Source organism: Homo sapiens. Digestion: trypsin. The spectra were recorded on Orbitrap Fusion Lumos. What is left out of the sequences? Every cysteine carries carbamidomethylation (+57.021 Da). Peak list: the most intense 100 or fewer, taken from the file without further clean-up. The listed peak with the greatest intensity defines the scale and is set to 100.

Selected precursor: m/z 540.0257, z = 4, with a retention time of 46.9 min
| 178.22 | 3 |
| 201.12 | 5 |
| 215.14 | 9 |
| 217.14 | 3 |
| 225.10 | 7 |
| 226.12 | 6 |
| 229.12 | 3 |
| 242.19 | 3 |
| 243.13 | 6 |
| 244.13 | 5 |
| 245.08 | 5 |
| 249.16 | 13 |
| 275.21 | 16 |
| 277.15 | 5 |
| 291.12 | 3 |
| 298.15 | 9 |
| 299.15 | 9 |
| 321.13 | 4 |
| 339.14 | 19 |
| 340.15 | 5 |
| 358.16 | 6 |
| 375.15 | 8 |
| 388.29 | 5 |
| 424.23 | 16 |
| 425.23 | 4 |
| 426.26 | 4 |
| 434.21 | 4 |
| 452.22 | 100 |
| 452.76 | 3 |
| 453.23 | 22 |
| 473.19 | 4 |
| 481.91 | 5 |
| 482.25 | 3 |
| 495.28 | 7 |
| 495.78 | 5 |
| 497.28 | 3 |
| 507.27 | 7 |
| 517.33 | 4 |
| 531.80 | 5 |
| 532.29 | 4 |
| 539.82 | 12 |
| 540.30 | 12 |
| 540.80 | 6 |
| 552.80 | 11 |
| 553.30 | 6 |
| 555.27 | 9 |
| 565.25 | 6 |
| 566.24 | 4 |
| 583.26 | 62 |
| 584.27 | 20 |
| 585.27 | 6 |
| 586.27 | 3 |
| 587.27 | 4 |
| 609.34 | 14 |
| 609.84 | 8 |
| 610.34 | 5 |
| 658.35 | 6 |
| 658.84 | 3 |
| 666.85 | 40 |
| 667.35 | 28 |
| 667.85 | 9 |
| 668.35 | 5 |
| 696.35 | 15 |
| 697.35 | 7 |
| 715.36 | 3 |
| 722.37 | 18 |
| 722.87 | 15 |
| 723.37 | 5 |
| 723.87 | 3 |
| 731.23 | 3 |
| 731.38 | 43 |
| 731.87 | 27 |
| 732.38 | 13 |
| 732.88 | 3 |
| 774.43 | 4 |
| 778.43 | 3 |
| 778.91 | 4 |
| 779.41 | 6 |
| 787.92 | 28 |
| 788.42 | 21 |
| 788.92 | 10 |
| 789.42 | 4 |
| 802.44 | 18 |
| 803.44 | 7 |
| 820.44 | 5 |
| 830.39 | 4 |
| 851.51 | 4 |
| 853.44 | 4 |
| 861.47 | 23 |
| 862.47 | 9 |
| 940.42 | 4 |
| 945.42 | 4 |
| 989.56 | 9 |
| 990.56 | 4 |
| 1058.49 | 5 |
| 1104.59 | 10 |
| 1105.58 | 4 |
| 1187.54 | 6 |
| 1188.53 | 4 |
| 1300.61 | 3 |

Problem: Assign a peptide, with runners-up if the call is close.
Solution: HSNLMLEDLDKSQEEIKK (confidence 0.99)

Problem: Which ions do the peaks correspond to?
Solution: 275.21 y2 | 388.29 y3 | 517.33 y4 | 774.43 y6 | 861.47 y7 | 989.56 y8 | 495.28 y8^2 | 1104.59 y9 | 552.80 y9^2 | 609.34 y10^2 | 666.85 y11^2 | 731.38 y12^2 | 787.92 y13^2 | 853.44 y14^2 | 225.10 b2 | 339.14 b3 | 452.22 b4 | 583.26 b5 | 696.35 b6 | 940.42 b8 | 658.35 y11-17^2 | 722.37 y12-18^2 | 778.91 y13-18^2 | 779.41 y13-17^2 | 321.13 b3-18 | 434.21 b4-18 | 565.25 b5-18 | 566.24 b5-17 | 424.23 a4 | 555.27 a5 | 201.12 internal DL-28 | 215.14 internal LE-28 | 229.12 internal DL | 242.19 internal IK | 243.13 internal LE | 244.13 internal DK | 245.08 internal ED | 340.15 internal LED-18 | 358.16 internal LED | 473.19 internal EDLD | 425.23 a4 isotope | 453.23 b4 isotope | 495.78 y8^2 isotope | 553.30 y9^2 isotope | 584.27 b5 isotope | 585.27 b5 2nd isotope | 586.27 b5 3rd isotope | 609.84 y10^2 isotope | 610.34 y10^2 2nd isotope | 658.84 y11-17^2 isotope | 667.35 y11^2 isotope | 667.85 y11^2 2nd isotope | 697.35 b6 isotope | 722.87 y12-18^2 isotope | 723.37 y12-18^2 2nd isotope | 723.87 y12-18^2 3rd isotope | 731.87 y12^2 isotope | 732.38 y12^2 2nd isotope | 732.88 y12^2 3rd isotope | 788.42 y13^2 isotope | 788.92 y13^2 2nd isotope | 789.42 y13^2 3rd isotope | 862.47 y7 isotope | 990.56 y8 isotope

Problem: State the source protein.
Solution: Protein 4.1 (EPB41, P11171), residues 663 to 680.

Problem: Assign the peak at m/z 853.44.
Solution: At m/z 853.44: y14^2, corresponding to the last 14 residues (MLEDLDKSQEEIKK), charge 2+.

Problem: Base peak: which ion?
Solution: m/z 452.22 is b4: the first 4 residues (HSNL), charge 1+.

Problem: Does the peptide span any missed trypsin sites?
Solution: The number of missed sites is 2: after K11 and K17.